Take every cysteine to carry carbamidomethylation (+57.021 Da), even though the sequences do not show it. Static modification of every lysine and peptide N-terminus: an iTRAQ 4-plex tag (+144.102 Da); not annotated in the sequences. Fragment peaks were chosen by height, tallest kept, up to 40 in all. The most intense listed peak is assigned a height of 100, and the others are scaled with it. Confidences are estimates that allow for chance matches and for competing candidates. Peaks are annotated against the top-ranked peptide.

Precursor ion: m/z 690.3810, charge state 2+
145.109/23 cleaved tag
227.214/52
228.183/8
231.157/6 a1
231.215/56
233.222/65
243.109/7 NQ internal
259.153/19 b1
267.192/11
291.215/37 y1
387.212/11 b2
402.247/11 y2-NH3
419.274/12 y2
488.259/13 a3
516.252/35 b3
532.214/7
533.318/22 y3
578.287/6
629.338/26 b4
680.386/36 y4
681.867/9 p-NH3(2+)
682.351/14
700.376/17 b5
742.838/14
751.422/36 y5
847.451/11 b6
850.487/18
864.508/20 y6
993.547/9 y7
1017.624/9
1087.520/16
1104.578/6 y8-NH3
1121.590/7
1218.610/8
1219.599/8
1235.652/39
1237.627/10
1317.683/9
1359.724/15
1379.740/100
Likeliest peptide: NQELAFNQK, probability 0.99
Modified residues: only the fixed ones
Formula: C55[13C]6H98N16[15N]2O18
Mass error: +1.9 ppm
Intensity explained: 44%
Cleavages seen: 8 of 8
Precursor neutral mass: 1378.747 Da
Order taken from the database: none

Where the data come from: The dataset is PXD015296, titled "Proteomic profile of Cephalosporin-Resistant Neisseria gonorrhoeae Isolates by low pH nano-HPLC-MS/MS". Taxonomy: Neisseria gonorrhoeae. Cells grown 20 h on GC agar, lysed in urea/SDS with sonication, reduced, alkylated, acetone-precipitated, trypsin-digested, iTRAQ 4plex labelled and pooled; high-pH RP fractionation into 12 fractions; nano-LC C18 on Q Exactive. The sample: material: cells; medium: GC agar; time: 20 h growth; extract: whole-cell lysate, tryptic peptides; itraq channels: reference strain ATCC 49226 (114) and three cephalosporin-resistant clinical isolates (115, 116, 117). Protease used: trypsin. Run on Q Exactive.